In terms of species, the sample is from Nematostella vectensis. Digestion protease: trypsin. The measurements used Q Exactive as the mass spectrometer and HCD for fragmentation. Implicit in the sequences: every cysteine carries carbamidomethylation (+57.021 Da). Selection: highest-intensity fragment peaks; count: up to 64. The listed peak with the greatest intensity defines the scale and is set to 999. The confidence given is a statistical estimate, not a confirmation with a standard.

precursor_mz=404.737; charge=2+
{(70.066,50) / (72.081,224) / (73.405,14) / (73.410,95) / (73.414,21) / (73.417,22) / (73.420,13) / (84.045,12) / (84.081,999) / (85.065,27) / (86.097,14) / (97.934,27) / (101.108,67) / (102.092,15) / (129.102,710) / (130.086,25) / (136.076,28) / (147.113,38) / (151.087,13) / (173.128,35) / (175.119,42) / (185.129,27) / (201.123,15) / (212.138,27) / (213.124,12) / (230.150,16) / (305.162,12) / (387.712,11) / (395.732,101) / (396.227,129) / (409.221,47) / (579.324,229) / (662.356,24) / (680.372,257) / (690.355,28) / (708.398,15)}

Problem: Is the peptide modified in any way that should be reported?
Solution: Modifications to report: none.

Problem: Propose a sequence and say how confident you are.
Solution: KTGLSFR - 95%

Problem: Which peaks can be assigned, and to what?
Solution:
* 84.081 = immonium K-NH3
* 86.097 = immonium L/I
* 101.108 = a1
* 175.119 = y1
* 212.138 = b2-H2O
* 213.124 = b2-NH3
* 230.150 = b2
* 305.162 = y2-NH3
* 395.732 = p-H2O++
* 396.227 = p-NH3++
* 409.221 = y3
* 579.324 = y5
* 662.356 = y6-H2O
* 680.372 = y6